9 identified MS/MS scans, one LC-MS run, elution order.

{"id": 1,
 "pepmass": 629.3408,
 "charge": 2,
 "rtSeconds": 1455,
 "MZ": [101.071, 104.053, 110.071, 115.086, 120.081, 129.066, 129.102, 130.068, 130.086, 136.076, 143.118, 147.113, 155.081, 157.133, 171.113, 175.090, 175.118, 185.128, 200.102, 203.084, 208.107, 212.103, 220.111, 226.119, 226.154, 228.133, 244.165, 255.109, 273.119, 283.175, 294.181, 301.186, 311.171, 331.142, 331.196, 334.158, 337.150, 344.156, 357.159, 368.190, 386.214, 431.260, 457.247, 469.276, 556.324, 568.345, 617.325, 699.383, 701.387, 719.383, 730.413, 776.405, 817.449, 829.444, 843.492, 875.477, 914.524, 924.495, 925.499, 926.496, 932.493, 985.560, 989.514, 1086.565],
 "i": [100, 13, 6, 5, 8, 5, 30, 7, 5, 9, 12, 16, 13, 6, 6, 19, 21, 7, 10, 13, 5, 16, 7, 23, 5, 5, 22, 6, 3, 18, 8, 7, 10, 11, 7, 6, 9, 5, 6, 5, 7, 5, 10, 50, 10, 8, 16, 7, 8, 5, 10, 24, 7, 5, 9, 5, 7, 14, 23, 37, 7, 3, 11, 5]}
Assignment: GSQAALLGSAASPK
P(correct): 0.90
Elemental formula: C53H92N16O19; Mass error: -4.3 ppm
Peak identities: Imm-Q (101.071), y1-H2O (129.102), y1-NH3 (130.086), y1 (147.113), y2-H2O (226.154), y2 (244.165), b3-H2O (255.109), b3 (273.119), y3 (331.196), b4 (344.156), y7 (617.325), y8 (730.413), y9 (843.492), y10 (914.524), y11 (985.560)

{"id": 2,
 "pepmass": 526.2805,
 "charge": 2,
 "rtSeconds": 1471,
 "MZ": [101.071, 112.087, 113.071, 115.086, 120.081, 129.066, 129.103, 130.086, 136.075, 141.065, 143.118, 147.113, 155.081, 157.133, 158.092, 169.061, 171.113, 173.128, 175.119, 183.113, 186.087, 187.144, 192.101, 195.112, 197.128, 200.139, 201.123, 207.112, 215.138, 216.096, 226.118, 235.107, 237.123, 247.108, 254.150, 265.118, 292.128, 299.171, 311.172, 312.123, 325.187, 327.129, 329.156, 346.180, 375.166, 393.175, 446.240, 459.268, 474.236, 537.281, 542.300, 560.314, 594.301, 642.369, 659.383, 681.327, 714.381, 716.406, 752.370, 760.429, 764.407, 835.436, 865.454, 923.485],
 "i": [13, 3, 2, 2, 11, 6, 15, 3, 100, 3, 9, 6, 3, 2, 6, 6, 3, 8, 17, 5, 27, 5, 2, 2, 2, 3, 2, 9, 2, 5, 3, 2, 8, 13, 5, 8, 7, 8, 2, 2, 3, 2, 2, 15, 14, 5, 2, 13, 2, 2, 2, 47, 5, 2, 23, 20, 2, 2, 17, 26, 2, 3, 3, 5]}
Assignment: GAYTVTIGNR
P(correct): 0.99
Elemental formula: C45H74N14O15; Mass error: +0.6 ppm
Peak identities: a2 (101.071), Imm-R-NH3 (112.087), b2 (129.066), Imm-Y (136.075), internal-IG-CO (143.118), y1-NH3 (158.092), internal-IG (171.113), internal-TV-CO (173.128), y1 (175.119), internal-TV-H2O (183.113), internal-TI-CO (187.144), internal-TI-H2O (197.128), internal-TV (201.123), internal-AY-CO (207.112), internal-TI (215.138), internal-AY (235.107), internal-YT-CO (237.123), internal-YT-H2O (247.108), internal-YT (265.118), b3 (292.128), y3-NH3 (329.156), y3 (346.180), b4-H2O (375.166), b4 (393.175), y4 (459.268), b5-H2O (474.236), y5-H2O (542.300), y5 (560.314), y6 (659.383), y7 (760.429), y8 (923.485)

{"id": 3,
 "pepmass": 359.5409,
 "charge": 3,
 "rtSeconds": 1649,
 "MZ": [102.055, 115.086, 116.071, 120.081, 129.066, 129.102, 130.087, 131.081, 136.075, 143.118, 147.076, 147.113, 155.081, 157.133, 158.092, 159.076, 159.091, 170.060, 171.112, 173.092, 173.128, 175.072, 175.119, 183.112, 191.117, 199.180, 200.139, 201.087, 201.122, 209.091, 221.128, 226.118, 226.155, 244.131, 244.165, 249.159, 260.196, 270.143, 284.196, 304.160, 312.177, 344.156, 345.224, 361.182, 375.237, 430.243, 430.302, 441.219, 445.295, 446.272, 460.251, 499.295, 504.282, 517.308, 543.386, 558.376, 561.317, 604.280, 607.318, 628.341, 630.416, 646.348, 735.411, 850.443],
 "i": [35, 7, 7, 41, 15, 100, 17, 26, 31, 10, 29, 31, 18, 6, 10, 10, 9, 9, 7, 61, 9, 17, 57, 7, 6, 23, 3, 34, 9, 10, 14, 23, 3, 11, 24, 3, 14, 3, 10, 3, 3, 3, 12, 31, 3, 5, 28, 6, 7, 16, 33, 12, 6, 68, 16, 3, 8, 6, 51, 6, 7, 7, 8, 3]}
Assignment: LLDKFVGER
P(correct): 0.99
Elemental formula: C49H81N13O14; Mass error: -1.6 ppm
Peak identities: Imm-E (102.055), Imm-F (120.081), y1-NH3 (158.092), y1 (175.119), a2 (199.180), y2 (304.160), y3-NH3 (344.156), y3 (361.182), internal-KFV (375.237), y4 (460.251), internal-LDKF (504.282), y5 (607.318), y6 (735.411), y7 (850.443)

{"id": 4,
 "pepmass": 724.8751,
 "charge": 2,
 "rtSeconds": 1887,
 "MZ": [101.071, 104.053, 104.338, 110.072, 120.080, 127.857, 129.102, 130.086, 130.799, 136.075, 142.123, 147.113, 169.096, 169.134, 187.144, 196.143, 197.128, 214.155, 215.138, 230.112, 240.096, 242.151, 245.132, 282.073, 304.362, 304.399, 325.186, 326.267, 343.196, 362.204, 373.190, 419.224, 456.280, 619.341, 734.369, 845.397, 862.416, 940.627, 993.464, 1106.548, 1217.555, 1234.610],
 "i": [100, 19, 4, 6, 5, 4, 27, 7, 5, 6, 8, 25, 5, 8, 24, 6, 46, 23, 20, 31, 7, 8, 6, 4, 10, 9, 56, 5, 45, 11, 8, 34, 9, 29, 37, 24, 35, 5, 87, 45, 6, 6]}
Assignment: LTQLMQDSLGGSAK
P(correct): 0.99
Elemental formula: C60H105N17O22S; Mass error: +1.1 ppm
Peak identities: Imm-Q (101.071), Imm-M (104.053), y1-H2O (129.102), y1-NH3 (130.086), y1 (147.113), a2 (187.144), b2-H2O (197.128), internal-QL-CO (214.155), b2 (215.138), internal-TQ (230.112), internal-QL (242.151), internal-LM (245.132), b3-H2O (325.186), b3 (343.196), y4 (362.204), internal-QLM (373.190), y5 (419.224), b4 (456.280), y7 (619.341), y8 (734.369), y9-NH3 (845.397), y9 (862.416), y10 (993.464), y11 (1106.548), y12 (1234.610)

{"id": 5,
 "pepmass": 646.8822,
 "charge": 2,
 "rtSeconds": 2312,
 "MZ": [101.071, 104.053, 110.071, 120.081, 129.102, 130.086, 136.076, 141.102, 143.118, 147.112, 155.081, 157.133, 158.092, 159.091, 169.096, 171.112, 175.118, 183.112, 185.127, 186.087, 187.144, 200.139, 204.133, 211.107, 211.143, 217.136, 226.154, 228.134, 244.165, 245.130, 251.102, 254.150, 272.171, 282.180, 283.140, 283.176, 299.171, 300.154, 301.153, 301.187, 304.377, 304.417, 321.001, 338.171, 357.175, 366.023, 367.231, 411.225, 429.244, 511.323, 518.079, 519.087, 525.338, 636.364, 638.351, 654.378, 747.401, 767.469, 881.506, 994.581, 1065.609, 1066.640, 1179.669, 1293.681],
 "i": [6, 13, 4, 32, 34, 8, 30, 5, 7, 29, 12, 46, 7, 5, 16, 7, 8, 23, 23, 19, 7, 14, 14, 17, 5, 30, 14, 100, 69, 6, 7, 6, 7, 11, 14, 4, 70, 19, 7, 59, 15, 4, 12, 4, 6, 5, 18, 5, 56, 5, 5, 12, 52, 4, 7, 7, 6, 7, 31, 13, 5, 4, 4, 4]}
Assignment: INALNLEPALPK
P(correct): 0.99
Elemental formula: C59H101N15O17; Mass error: -0.1 ppm
Peak identities: y1-H2O (129.102), y1-NH3 (130.086), y1 (147.112), a2 (200.139), b2-NH3 (211.107), y2-H2O (226.154), b2 (228.134), y2 (244.165), internal-PAL (282.180), b3 (299.171), internal-NLE (357.175), internal-LEPA (411.225), y5 (525.338), y6-H2O (636.364), y6 (654.378), y7 (767.469), y8 (881.506), y9 (994.581), y11 (1179.669)

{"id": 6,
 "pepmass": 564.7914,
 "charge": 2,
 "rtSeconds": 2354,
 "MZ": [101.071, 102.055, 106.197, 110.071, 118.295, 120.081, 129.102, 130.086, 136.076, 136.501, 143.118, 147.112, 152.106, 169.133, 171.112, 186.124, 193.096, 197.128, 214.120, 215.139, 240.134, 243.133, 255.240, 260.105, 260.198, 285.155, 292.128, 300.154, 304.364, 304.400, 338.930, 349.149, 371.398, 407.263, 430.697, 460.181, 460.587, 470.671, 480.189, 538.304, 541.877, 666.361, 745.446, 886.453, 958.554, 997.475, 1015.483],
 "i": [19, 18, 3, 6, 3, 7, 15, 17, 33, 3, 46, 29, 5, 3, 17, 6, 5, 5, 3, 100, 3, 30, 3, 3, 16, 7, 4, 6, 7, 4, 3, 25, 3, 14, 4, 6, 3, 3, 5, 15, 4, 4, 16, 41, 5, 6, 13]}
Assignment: LEGYQMFLK
P(correct): 0.99
Elemental formula: C53H81N11O14S; Mass error: -0.2 ppm
Peak identities: Imm-Q (101.071), Imm-E (102.055), Imm-F (120.081), y1-H2O (129.102), y1-NH3 (130.086), Imm-Y (136.076), y1 (147.112), a2 (215.139), b2 (243.133), internal-QM (260.105), y2 (260.198), internal-YQ (292.128), b3 (300.154), internal-GYQ (349.149), y3 (407.263), internal-GYQM (480.189), y4 (538.304), y5 (666.361), y7 (886.453), y8-H2O (997.475), y8 (1015.483)

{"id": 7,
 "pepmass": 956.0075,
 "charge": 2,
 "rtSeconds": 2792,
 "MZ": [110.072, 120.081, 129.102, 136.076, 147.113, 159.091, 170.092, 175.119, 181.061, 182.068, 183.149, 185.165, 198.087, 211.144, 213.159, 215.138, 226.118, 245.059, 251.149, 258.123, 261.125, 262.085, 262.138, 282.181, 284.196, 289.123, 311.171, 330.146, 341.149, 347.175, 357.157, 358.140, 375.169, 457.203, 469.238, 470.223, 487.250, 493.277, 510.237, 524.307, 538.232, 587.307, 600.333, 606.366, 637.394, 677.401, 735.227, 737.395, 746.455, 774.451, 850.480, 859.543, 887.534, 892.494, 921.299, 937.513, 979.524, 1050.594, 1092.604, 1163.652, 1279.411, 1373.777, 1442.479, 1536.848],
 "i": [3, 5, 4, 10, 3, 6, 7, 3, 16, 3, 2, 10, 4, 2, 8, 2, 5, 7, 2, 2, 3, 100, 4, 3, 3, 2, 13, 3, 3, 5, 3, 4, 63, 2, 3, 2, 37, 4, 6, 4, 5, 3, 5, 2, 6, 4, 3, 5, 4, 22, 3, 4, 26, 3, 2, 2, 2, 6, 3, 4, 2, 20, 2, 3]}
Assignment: NM(+15.99)LYPLALELHIPQDK
P(correct): 0.99
Elemental formula: C87H139N21O25S; Mass error: +1.7 ppm
Peak identities: Imm-H (110.072), y1-H2O (129.102), Imm-Y (136.076), y1 (147.113), internal-PL-CO (183.149), b2-CH4SO (198.087), internal-PL (211.144), internal-PQ (226.118), b2-NH3 (245.059), internal-LH (251.149), internal-M(+15.99)L (261.125), b2 (262.085), y2 (262.138), internal-PLA (282.181), b3-CH4SO (311.171), a3 (347.175), b3-H2O (357.157), b3-NH3 (358.140), b3 (375.169), y4-H2O (469.238), y4-NH3 (470.223), y4 (487.250), internal-LELH (493.277), a4 (510.237), internal-PLALE (524.307), b4 (538.232), y5 (600.333), internal-PLALEL (637.394), y6 (737.395), y7 (850.480), y8 (979.524), y9 (1092.604), y10 (1163.652), y12 (1373.777), y13 (1536.848)

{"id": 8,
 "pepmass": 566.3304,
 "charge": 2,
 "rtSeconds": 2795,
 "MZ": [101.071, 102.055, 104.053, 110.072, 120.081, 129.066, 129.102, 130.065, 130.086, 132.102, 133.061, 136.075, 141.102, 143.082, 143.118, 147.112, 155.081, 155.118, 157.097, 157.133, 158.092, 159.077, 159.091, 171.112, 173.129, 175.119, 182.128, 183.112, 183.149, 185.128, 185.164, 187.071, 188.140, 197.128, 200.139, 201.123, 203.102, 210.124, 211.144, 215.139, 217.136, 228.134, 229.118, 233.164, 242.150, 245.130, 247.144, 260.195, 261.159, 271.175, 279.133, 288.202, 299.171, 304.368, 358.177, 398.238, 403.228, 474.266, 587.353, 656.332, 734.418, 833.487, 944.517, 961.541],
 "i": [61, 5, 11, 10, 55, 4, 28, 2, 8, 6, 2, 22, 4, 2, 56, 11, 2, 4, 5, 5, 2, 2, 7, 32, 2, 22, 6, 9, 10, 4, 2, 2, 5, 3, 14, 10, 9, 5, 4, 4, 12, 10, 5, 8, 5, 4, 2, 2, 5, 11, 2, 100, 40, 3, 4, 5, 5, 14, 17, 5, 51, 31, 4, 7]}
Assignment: GLQVFIADIR
P(correct): 0.99
Elemental formula: C52H86N14O14; Mass error: +1.3 ppm
Peak identities: Imm-Q (101.071), Imm-F (120.081), a2 (143.118), internal-IA-CO (157.133), y1-NH3 (158.092), internal-AD-CO (159.077), b2 (171.112), y1 (175.119), internal-IA (185.128), internal-AD (187.071), internal-QV-CO (200.139), internal-DI-CO (201.123), internal-QV (228.134), internal-DI (229.118), internal-FI-CO (233.164), internal-LQ (242.150), internal-VF (247.144), internal-FI (261.159), a3 (271.175), y2 (288.202), b3 (299.171), b4 (398.238), y3 (403.228), y4 (474.266), y5 (587.353), y6 (734.418), y7 (833.487), y8-NH3 (944.517), y8 (961.541)

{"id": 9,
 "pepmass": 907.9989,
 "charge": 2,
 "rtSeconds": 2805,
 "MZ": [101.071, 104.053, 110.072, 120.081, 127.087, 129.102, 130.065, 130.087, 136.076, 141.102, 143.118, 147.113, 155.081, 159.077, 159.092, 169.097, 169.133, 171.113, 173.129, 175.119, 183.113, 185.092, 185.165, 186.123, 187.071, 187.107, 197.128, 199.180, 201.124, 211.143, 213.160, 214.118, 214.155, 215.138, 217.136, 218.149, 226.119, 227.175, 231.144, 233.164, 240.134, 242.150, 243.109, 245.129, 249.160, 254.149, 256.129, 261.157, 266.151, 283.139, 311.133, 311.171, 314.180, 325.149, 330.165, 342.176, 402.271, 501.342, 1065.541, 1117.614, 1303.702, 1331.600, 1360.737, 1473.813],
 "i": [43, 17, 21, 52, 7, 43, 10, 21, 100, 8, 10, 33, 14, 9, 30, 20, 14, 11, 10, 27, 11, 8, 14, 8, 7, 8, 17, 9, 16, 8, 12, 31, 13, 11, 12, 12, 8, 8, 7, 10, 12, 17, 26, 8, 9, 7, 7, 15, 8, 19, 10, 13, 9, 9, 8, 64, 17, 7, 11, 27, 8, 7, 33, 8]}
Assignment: VNQIGSVSESIEAVALAK
P(correct): 0.99
Elemental formula: C78H135N21O28; Mass error: +2.6 ppm
Peak identities: Imm-Q (101.071), y1-H2O (129.102), y1-NH3 (130.087), y1 (147.113), a2 (186.123), y2-NH3 (201.124), b2 (214.118), y2 (218.149), internal-AVA (242.150), a3 (314.180), b3-NH3 (325.149), internal-ESI (330.165), b3 (342.176), y4 (402.271), y5 (501.342), y11 (1117.614), y13 (1303.702), y14 (1360.737), y15 (1473.813)

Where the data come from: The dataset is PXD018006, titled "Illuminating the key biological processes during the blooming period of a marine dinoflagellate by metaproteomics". Sampled organism(s): Prorocentrum donghaiense. Experimental condition: material: cells (field phytoplankton); setting: coastal sea, dinoflagellate bloom area; extract: tryptic peptides, high-pH reversed-phase fraction. Enzyme: trypsin. Fragment spectra were generated by HCD and measured on Q Exactive HF.